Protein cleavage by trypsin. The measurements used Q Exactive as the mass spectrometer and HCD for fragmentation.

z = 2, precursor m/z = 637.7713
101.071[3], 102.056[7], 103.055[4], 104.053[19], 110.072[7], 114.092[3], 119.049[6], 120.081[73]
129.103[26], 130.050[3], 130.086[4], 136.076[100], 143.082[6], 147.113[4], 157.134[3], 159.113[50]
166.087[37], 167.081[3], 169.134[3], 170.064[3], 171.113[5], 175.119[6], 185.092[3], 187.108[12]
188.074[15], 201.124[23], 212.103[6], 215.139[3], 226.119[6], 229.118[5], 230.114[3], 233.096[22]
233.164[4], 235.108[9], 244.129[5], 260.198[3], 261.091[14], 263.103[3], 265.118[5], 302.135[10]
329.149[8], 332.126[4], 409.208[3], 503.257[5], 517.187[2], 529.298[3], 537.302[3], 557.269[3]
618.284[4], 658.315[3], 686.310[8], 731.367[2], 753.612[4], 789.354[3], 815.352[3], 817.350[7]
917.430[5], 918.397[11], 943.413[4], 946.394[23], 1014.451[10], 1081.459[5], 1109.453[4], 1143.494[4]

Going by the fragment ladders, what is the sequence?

Precursor: m/z 637.7713; charge: 2+; neutral mass: 1273.528 Da.

y-ion series, C-terminus onward, starting at 19.018 (water plus a proton):
y1 166.087: +147.069 = F
y2 329.149: +163.062 = Y
y? 943.413: +614.264 = residues not identified by this step
y? 1014.451: +71.038 = A
y? 1143.494: +129.043 = E
The gap from the last y ion to the whole peptide (MH+) is 131.04, which corresponds to M

b ladder as read from the N-terminus, with a proton (1.007) as the base:
b2 261.091: +260.084 = a mass that would fit E + M
b3 332.126: +71.035 = A
b? 817.350: +485.224 = residues not identified by this step
b? 946.394: +129.044 = E
b? 1109.453: +163.059 = Y
Last b -> MH+ - H2O (whole peptide): 147.07 = F

Combined: MEA{485.224}EYF. These steps give only the mass of each gap.

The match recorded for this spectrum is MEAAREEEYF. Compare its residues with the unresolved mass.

The gap of 485.224 is AREE, calculated 485.223.
Calculated mass 1273.529 Da; observed 1273.528 Da.

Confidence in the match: confident, 99%
Fragment ions:
102.056	immonium E
104.053	immonium M
120.081	immonium F
136.076	immonium Y
143.082	AA internal
166.087	y1
233.096	a2
261.091	b2
329.149	y2
332.126	b3
789.354	a7
817.350	b7
918.397	a8
943.413	y7
946.394	b8
1014.451	y8
1081.459	a9
1109.453	b9
1143.494	y9